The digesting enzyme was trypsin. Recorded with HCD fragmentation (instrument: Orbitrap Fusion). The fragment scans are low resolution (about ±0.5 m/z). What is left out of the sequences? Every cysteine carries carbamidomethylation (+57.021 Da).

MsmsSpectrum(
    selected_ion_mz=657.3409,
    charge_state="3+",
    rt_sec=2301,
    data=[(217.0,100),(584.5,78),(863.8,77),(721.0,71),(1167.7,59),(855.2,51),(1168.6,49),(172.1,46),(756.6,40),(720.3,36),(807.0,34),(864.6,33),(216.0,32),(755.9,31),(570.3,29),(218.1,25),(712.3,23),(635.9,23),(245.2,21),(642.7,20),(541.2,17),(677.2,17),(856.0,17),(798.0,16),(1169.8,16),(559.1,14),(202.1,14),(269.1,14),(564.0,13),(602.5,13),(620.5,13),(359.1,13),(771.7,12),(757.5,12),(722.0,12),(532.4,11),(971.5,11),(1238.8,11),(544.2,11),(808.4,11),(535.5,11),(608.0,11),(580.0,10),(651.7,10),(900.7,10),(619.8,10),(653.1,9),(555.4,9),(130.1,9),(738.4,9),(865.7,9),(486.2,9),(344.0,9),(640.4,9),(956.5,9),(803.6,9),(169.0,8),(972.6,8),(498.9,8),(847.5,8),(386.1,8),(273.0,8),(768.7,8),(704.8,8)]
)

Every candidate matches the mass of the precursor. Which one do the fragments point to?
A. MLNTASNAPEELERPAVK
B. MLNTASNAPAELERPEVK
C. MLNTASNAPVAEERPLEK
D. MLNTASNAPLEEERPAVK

Answer: C
Match counts for b and y ions: 14 for A, 16 for B, 19 for C and 14 for D.

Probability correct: 99%
Matched peaks: 130.1 is y1-NH3; 217.0 is a2; 245.2 is b2; 359.1 is b3; 584.5 is y10(2+); 619.8 is y11(2+); 651.7 is precursor-H2O(3+); 677.2 is y12(2+); 720.3 is y13(2+); 755.9 is y14(2+); 771.7 is y6; 803.6 is b8; 863.8 is y16(2+); 900.7 is y7; 971.5 is y8; 972.6 is y8 M+1; 1167.7 is y10; 1168.6 is y10 M+1; 1238.8 is y11